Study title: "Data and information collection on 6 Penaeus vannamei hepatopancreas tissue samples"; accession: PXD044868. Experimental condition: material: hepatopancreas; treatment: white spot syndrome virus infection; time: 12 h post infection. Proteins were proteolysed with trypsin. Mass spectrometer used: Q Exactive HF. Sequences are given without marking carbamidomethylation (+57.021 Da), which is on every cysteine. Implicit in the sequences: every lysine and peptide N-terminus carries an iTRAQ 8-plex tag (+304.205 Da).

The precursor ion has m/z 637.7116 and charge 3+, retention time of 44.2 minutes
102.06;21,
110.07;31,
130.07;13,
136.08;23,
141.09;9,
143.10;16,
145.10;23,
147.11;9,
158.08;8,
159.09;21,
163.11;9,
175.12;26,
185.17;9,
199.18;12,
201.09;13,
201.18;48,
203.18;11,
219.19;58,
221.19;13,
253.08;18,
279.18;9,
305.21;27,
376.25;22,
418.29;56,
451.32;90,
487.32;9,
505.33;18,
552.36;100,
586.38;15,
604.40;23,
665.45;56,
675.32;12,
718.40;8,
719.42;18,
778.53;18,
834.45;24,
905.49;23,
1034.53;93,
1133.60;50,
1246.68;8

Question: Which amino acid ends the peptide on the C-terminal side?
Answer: Lysine, symbol K.

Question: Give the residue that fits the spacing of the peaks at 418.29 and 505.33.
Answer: Here the gap is 87.04, a match for serine (S) with its residue mass of 87.03.

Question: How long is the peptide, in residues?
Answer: 12 amino acid residues.

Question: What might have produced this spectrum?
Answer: ISVN(deam)DAEVILTK - firm, 99%

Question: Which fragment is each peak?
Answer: 451.32: y1+, 552.36: y2+, 665.45: y3+, 778.53: y4+, 418.29: b1+, 505.33: b2+, 604.40: b3+, 719.42: b4+, 834.45: b5+, 905.49: b6+, 1034.53: b7+, 1133.60: b8+, 1246.68: b9+, 487.32: b2-H2O+, 586.38: b3-H2O+, 201.09: internal-AE, 102.06: imm. E, 305.21: tag ion

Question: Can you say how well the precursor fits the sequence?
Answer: Theoretical m/z = 637.7135, thus error = -2.9 ppm.

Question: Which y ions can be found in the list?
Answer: y1, y2, y3 and y4.

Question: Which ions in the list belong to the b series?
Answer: b1, b2, b3, b4, b5, b6, b7, b8 and b9.

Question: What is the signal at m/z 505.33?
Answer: m/z 505.33 is b2+: the first 2 residues (IS), charge 1+.